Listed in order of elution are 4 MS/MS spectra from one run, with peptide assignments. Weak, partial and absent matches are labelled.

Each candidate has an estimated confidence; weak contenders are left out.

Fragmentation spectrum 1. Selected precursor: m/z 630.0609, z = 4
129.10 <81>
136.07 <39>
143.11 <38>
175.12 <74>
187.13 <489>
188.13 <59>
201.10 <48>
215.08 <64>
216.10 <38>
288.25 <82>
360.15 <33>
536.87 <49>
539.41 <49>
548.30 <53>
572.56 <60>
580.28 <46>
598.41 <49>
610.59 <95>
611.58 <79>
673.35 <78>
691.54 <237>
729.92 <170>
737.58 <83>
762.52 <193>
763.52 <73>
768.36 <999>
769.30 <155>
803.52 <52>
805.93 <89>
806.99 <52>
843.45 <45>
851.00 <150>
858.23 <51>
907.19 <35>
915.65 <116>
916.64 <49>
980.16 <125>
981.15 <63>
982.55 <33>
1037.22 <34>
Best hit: SQDLDEELGSTAAGEIVEADVAIGK 0.90
Elemental formula: C105H173N27O44
Precursor mass error: +0.6 ppm
Protein: Bromodomain-containing protein 8 (BRD8, Q9H0E9)
Taxon: Homo sapiens
Marked peaks: y1-H2O (129.10), y2-NH3 (187.13), y11++ (572.56), y7 (673.35), y18++ (851.00), y19++ (915.65), y20++ (980.16)

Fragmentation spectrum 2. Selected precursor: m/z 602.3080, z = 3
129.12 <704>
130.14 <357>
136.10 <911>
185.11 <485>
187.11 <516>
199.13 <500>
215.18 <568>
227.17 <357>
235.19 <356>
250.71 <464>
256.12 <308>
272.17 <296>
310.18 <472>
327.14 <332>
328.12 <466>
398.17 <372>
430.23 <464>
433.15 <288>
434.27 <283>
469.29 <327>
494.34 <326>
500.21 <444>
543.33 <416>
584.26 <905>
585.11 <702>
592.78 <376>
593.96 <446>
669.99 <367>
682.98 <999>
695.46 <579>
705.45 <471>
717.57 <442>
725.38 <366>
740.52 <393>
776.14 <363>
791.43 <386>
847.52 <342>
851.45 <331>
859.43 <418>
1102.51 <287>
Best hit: [Acetyl]-ATLIYVDKENGEPGTR 0.90
Elemental formula: C78H125N21O28
Precursor mass error: +1.0 ppm
Protein: Securin (PTTG1, O95997)
Taxon: Homo sapiens
Marked peaks: imm Y (136.10), a2 (187.11), b2 (215.18), b3 (328.12), y4 (430.23), y9++ (494.34), y12++ (682.98), y8 (859.43), y10 (1102.51)

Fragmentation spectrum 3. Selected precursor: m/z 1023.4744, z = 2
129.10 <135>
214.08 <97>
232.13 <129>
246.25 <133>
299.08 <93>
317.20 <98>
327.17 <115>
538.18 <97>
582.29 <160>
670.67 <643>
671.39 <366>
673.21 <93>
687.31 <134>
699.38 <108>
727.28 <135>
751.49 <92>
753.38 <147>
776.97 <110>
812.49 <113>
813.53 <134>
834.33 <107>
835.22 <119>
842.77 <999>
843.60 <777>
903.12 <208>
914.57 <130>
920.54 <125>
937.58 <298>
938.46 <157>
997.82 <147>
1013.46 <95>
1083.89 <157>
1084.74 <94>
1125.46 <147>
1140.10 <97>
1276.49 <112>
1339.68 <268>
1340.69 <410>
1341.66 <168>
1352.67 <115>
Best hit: no peptide assigned

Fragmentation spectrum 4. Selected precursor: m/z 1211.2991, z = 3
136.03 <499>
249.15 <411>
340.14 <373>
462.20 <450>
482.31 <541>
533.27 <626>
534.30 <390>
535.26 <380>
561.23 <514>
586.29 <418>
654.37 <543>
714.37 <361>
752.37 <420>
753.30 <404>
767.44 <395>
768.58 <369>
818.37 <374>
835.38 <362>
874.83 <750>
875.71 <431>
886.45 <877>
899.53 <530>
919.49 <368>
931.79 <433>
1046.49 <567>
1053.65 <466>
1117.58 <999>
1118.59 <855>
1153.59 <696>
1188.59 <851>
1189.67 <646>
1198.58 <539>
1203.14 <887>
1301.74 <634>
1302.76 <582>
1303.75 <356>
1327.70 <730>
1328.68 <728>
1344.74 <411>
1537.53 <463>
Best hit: YLQGVPEGVRDLPPGVALPLESNLAFM[Oxidation]NGVSFTK 0.90
Elemental formula: C165H259N41O49S
Precursor mass error: -0.0 ppm
Protein: Iron-sulfur cluster assembly factor IBA57, mitochondrial (IBA57, Q5T440)
Taxon: Homo sapiens
Marked peaks: imm Y (136.03), a2 (249.15), b4 (462.20), y4 (482.31), b5 (561.23), y7 (752.37), b17++ (874.83), y8 (899.53), b18++ (931.79), y9 (1046.49), y10 (1117.58), y10 iso1 (1118.59), y22++ (1153.59), b12 (1327.70), b12 iso1 (1328.68), y12 (1344.74)

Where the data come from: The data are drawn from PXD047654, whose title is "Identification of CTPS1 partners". Derived from Homo sapiens. Conditions of this sample: strain: HEK293T; material: cells; extract: GFP-Trap immunoprecipitate, on-bead tryptic digest. Protein digestion was performed with trypsin. For these measurements the instrument was Orbitrap Fusion and fragmentation was done by HCD. Fragment m/z values are accurate only to about 0.5.